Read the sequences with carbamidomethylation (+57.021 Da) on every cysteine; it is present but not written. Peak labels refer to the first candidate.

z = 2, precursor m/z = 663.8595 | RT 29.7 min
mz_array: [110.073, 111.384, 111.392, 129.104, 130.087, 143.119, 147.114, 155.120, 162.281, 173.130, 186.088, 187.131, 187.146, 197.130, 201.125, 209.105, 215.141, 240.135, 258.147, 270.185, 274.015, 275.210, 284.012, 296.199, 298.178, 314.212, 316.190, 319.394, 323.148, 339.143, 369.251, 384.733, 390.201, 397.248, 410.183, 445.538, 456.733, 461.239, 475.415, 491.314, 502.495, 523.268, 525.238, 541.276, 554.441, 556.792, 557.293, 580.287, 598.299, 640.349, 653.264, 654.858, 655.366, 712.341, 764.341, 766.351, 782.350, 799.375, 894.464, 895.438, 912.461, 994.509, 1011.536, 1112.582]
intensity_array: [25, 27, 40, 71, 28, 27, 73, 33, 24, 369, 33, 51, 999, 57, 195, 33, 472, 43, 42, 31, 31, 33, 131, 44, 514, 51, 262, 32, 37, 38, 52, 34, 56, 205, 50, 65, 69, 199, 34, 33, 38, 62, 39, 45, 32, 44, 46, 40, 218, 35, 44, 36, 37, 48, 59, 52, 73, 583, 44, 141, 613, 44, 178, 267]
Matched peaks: 147.114 [y1]; 390.201 [y3]; 461.239 [y4]; 598.299 [y5]; 712.341 [y6]; 799.375 [y7]; 912.461 [y8]; 456.733 [y8++]; 1011.536 [y9]; 1112.582 [y10]; 556.792 [y10++]; 215.141 [b2]; 316.190 [b3]; 129.104 [y1-H2O]; 130.087 [y1-NH3]; 258.147 [y2-H2O]; 580.287 [y5-H2O]; 782.350 [y7-NH3]; 895.438 [y8-NH3]; 994.509 [y9-NH3]; 197.130 [b2-H2O]; 298.178 [b3-H2O]; 397.248 [b4-H2O]; 187.146 [a2]; 654.858 [precursor-H2O++]; 173.130 [internal TV-CO]; 186.088 [internal AN]; 201.125 [internal TV]; 209.105 [internal HA]; 296.199 [internal LTV-H2O]; 314.212 [internal LTV]; 323.148 [internal NHA]; 339.143 [internal SNH]; 410.183 [internal SNHA]; 110.073 [immonium H]; 557.293 [y10++ isotope]
Top candidate: TLTVLSNHANEK (99%)
Formula: C56H95N17O20
Cleavages seen: 9 of 11
Protein match: Rho guanine nucleotide exchange factor 26 (ARHGEF26, Q96DR7)
Organism: Homo sapiens
Neutral mass: 1325.704 Da

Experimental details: Origin (species): Homo sapiens. The method of fragmentation was HCD.